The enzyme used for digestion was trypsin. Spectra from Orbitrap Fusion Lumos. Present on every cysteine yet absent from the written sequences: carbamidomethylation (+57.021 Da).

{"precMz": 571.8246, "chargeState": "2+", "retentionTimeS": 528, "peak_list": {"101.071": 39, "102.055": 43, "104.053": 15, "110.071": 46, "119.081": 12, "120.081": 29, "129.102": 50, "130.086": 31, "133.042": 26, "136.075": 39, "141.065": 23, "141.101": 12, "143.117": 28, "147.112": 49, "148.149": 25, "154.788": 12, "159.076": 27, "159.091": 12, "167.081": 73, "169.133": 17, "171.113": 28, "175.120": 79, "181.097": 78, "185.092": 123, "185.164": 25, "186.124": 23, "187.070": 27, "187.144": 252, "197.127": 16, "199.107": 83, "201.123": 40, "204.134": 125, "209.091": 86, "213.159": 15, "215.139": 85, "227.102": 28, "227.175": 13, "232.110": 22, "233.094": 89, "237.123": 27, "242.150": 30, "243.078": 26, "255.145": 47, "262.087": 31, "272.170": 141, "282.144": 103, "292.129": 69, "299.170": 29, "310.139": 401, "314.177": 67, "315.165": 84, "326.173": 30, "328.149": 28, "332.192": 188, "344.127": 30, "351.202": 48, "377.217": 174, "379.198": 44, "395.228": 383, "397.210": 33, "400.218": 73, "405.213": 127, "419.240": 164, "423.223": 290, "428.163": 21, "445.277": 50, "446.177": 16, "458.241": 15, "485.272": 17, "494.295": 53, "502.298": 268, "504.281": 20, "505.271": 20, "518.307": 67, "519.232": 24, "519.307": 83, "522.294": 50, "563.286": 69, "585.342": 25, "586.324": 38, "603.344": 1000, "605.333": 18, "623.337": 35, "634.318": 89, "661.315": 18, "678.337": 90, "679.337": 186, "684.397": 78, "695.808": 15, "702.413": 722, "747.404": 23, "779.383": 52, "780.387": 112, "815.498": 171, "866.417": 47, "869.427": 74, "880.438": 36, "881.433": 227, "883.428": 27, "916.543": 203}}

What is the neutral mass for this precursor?
1141.635 Da; that is (m/z − 1.00728) times 2.

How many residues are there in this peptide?
A total of 11 residues.

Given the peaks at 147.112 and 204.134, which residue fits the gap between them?
The gap comes to 57.022. The residue that fits is glycine (G), residue mass 57.021.

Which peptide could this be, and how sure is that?
EPTLVTGLQGK (confidence 0.99)

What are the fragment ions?
147.112	y1
204.134	y2
332.192	y3
445.277	y4
502.298	y5
603.344	y6
702.413	y7
815.498	y8
916.543	y9
227.102	b2
328.149	b3
129.102	y1-H2O
130.086	y1-NH3
186.124	y2-H2O
315.165	y3-NH3
485.272	y5-NH3
586.324	y6-NH3
684.397	y7-H2O
209.091	b2-H2O
310.139	b3-H2O
423.223	b4-H2O
522.294	b5-H2O
623.337	b6-H2O
102.055	a1
199.107	a2
141.065	internal-TG-H2O
143.117	internal-GL-CO
159.076	internal-TG
171.113	internal-GL
185.164	internal-LV-CO
187.144	internal-TL-CO
197.127	internal-TL-H2O
201.123	internal-VT
213.159	internal-LV
215.139	internal-TL
242.150	internal-LQ
299.170	internal-GLQ
400.218	internal-TGLQ
101.071	imm. Q

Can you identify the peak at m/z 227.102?
The peak at m/z 227.102 comes from b2, that is, the first 2 residues (EP), charge 1+.